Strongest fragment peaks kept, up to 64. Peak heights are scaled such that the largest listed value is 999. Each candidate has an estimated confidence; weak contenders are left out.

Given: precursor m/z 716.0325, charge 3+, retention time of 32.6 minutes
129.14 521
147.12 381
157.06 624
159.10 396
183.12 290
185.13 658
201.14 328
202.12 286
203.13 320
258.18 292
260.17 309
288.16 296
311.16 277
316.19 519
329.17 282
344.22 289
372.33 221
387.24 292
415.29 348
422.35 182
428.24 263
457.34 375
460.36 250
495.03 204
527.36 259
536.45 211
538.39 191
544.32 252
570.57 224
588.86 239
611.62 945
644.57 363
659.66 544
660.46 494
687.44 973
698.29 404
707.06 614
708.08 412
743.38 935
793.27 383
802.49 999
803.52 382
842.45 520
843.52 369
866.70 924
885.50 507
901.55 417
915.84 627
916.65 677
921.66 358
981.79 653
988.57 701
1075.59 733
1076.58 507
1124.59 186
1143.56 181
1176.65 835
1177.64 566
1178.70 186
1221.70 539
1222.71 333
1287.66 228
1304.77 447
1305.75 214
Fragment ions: 147.12 = y1 +K, 460.36 = y4 +NAK, 687.44 = y6 +NL, 344.22 = y6++, 802.49 = y7 +D, 901.55 = y8 +V, 988.57 = y9 +S, 495.03 = y9++, 1075.59 = y10 +S, 538.39 = y10++, 1176.65 = y11 +T, 588.86 = y11++, 1304.77 = y12 +Q, 866.70 = y16++, 915.84 = y17++ +V, 981.79 = y18++ +M, 185.13 = b2 +SP, 316.19 = b3 +M, 415.29 = b4 +V, 544.32 = b5 +E, 743.38 = b7 +QA, 372.33 = b7++, 842.45 = b8 +V, 536.45 = b10++ +QT, 129.14 = y1-H2O, 258.18 = y2-NH3, 329.17 = y3-NH3, 1287.66 = y12-NH3, 527.36 = b10-H2O++, 157.06 = a2, 288.16 = a3, 387.24 = a4 or y11-H2O+++, 803.52 = y7 isotope, 1076.58 = y10 isotope, 1177.64 = y11 isotope, 1305.75 = y12 isotope
Top candidate: SPMVEQAVQTSSVDNLNAKK
Posterior probability: 0.99
Other candidates: none
Modified residues: none | Formula: C89H152N26O33S | Monoisotopic mass: 2145.0736 Da | Precursor mass error: +1.0 ppm | Explained intensity: 61% | Backbone bonds with an ion: 14 of 19 | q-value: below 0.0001 | Protein match: Protein LSM14 homolog B (Lsm14b, Q8CGC4) | Taxon: Mus musculus | Observed mass: 2145.076 Da | Residues whose order the peaks leave open: S1-P2, Q6-A7, N15-L16, N17-K19

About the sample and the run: Sample organism: Mus musculus. Recorded for this sample: strain: TX1072 female embryonic stem cell line or derived clone; material: embryonic stem cell nuclear extract; extract: anti-FLAG immunoprecipitation, on-bead digest. Digestion enzyme: trypsin. Fragmentation by HCD; spectra measured on Orbitrap Fusion. The fragment scans are low resolution (about ±0.5 m/z).